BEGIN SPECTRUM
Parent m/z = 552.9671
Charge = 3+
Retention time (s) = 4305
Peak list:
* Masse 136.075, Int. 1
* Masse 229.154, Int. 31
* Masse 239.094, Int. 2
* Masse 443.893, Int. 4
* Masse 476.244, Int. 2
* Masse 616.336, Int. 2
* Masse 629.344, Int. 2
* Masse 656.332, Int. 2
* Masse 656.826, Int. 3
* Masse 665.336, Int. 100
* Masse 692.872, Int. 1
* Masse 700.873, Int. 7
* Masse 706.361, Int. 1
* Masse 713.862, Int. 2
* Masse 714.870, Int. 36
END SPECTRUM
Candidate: (pyro)-QSWRKERFLDVPL
Confidence: tentative, 60%
Marked peaks: 229.154 [y2] | 665.336 [b10++] | 714.870 [b11++] | 656.332 [b10-H2O++] | 656.826 [b10-NH3++] | 706.361 [b11-NH3++]

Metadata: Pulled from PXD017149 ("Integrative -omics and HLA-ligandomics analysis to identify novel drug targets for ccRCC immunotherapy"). Source species: Homo sapiens. Sample conditions: material: tumor tissue; clinical group: clear cell renal cell carcinoma; extract: HLA class II peptides (Tü39 and L243 immunoprecipitation). Sample preparation did not include digestion with a protease. These are HCD spectra acquired on LTQ Orbitrap.